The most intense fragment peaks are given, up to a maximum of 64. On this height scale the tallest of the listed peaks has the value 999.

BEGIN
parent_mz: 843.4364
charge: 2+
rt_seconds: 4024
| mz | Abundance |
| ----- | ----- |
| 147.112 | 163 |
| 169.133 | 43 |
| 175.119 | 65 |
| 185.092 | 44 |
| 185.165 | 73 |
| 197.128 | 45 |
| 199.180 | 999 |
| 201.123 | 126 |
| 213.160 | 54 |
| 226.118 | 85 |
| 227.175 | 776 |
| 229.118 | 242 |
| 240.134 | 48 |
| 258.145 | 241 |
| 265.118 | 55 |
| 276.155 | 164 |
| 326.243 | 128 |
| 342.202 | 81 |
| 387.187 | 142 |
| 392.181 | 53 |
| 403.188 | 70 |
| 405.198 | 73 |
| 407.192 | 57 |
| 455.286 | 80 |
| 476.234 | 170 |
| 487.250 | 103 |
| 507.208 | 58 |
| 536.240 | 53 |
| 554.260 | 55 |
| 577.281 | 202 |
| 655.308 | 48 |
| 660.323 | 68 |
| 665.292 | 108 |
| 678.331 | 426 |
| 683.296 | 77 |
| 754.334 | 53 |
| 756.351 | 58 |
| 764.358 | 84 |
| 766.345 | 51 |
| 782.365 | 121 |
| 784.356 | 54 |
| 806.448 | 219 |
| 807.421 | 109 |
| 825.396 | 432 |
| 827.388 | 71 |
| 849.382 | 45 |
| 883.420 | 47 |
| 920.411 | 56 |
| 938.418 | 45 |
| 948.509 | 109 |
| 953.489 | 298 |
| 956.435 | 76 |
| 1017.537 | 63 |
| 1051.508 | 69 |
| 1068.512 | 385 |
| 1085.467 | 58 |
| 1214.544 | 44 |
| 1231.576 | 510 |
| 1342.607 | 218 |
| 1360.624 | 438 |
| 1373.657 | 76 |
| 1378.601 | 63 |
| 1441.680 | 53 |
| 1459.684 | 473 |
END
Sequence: LIVEYDKFTTAEEK
How sure: very strong
Elemental formula: C77H120N16O26
Calculated monoisotopic mass: 1684.8560 Da
Precursor mass error: +1.4 ppm
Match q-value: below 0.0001
Neutral mass: 1684.858 Da
Order taken from the database: none
Fragment assignments:
  147.112 y1
  185.165 internal-IV-CO
  199.180 a2
  201.123 internal-VE-CO
  213.160 internal-IV
  227.175 b2
  229.118 internal-VE
  258.145 y2-H2O
  276.155 y2
  326.243 b3
  342.202 internal-IVE
  387.187 y3-H2O
  392.181 internal-VEY
  405.198 y3
  407.192 internal-YDK
  455.286 b4
  476.234 y4
  507.208 internal-VEYD
  554.260 internal-YDKF
  577.281 y5
  660.323 y6-H2O
  678.331 y6
  825.396 y7
  953.489 y8
  1068.512 y9
  1214.544 y10-NH3
  1231.576 y10
  1342.607 y11-H2O
  1360.624 y11
  1441.680 y12-H2O
  1459.684 y12

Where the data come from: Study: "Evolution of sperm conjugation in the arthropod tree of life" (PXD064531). Proteins were cut into peptides with trypsin. The spectra were recorded on Orbitrap Fusion Lumos.